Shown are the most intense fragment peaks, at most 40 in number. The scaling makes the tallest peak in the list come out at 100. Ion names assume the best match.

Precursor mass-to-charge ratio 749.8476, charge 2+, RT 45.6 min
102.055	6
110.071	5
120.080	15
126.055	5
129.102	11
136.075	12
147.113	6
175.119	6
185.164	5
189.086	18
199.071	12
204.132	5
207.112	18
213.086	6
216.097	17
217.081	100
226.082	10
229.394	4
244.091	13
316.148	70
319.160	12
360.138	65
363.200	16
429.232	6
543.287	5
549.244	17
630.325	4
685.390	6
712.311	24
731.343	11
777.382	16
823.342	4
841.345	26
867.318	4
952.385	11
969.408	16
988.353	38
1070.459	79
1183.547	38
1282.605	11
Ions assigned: y1 147.113; y2 204.132; y3 319.160; y5 549.244; y6 712.311; y7 841.345; y8 969.408; y9 1070.459; y10 1183.547; y11 1282.605; b2 217.081; b3 316.148; b4 429.232; y1-H2O 129.102; y7-H2O 823.342; y8-NH3 952.385; b2-H2O 199.071; a2 189.086; E immonium 102.055; Y immonium 136.075
Hits:
1. SEVITQEYTEDGK, probability 99%
Mods: none
Elemental formula: C63H99N15O27
Calculated monoisotopic mass: 1497.6835 Da
Explained intensity: 64%
Bonds covered: 10 of 12
Protein match: tRNA (guanine-N(7)-)-methyltransferase (trmB, Q9KUR2)
Position in protein: 2-14
Protein's organism: Vibrio cholerae
Measured neutral mass: 1497.681 Da
Order not shown by the fragments: S1-E2, T9-E10

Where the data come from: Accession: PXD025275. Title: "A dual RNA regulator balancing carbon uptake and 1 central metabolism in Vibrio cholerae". The sample analysed here came from Vibrio cholerae O1 biovar El Tor str. N16961. Sample conditions: material: cell lysate immunoprecipitate; genotype: wild type with empty vector control; treatment: anti-FLAG pull-down; medium: LB; time: mid-log phase. The digest was prepared with trypsin. The instrument in this experiment was Q Exactive Plus; ions were fragmented by HCD.